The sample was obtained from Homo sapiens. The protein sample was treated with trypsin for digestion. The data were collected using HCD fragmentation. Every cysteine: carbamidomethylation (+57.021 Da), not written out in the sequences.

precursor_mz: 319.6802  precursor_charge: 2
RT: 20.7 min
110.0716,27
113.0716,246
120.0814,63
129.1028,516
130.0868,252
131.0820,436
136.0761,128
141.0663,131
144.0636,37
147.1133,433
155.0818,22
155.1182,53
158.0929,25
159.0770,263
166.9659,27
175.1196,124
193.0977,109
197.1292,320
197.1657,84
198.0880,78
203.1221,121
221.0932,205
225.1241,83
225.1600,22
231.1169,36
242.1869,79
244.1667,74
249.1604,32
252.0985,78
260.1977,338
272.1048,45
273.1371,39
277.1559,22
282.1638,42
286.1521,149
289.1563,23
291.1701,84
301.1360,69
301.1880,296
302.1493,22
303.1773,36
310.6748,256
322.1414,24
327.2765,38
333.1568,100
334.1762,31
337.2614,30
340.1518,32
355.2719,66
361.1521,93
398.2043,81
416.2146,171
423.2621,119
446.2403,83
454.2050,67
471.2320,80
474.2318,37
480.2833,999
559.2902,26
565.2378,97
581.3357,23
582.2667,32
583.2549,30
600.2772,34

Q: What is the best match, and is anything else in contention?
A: {"GTGYIK": "98%"}

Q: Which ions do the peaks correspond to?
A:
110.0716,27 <unknown>
113.0716,246 <unknown>
120.0814,63 <unknown>
129.1028,516 <y(1)-H2O>
130.0868,252 <y(1)-NH3>
131.0820,436 <a(2)>
136.0761,128 <Imm-Y>
141.0663,131 <b(2)-H2O>
144.0636,37 <unknown>
147.1133,433 <y(1)>
155.0818,22 <unknown>
155.1182,53 <unknown>
158.0929,25 <unknown>
159.0770,263 <b(2)>
166.9659,27 <unknown>
175.1196,124 <unknown>
193.0977,109 <int(GY-CO)>
197.1292,320 <unknown>
197.1657,84 <unknown>
198.0880,78 <b(3)-H2O>
203.1221,121 <unknown>
221.0932,205 <int(GY)>
225.1241,83 <unknown>
225.1600,22 <unknown>
231.1169,36 <unknown>
242.1869,79 <y(2)-H2O>
244.1667,74 <unknown>
249.1604,32 <int(YI-CO)>
252.0985,78 <unknown>
260.1977,338 <y(2)>
272.1048,45 <unknown>
273.1371,39 <unknown>
277.1559,22 <int(YI)>
282.1638,42 <y(5)-H2O²⁺>
286.1521,149 <unknown>
289.1563,23 <unknown>
291.1701,84 <y(5)²⁺>
301.1360,69 <unknown>
301.1880,296 <unknown>
302.1493,22 <unknown>
303.1773,36 <unknown>
310.6748,256 <precursor-H2O²⁺>
322.1414,24 <int(TGY)>
327.2765,38 <unknown>
333.1568,100 <unknown>
334.1762,31 <int(GYI)>
337.2614,30 <unknown>
340.1518,32 <unknown>
355.2719,66 <unknown>
361.1521,93 <b(4)-H2O>
398.2043,81 <unknown>
416.2146,171 <unknown>
423.2621,119 <y(3)>
446.2403,83 <unknown>
454.2050,67 <unknown>
471.2320,80 <unknown>
474.2318,37 <b(5)-H2O>
480.2833,999 <y(4)>
559.2902,26 <unknown>
565.2378,97 <unknown>
581.3357,23 <y(5)>
582.2667,32 <unknown>
583.2549,30 <unknown>
600.2772,34 <unknown>

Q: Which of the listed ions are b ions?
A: b2.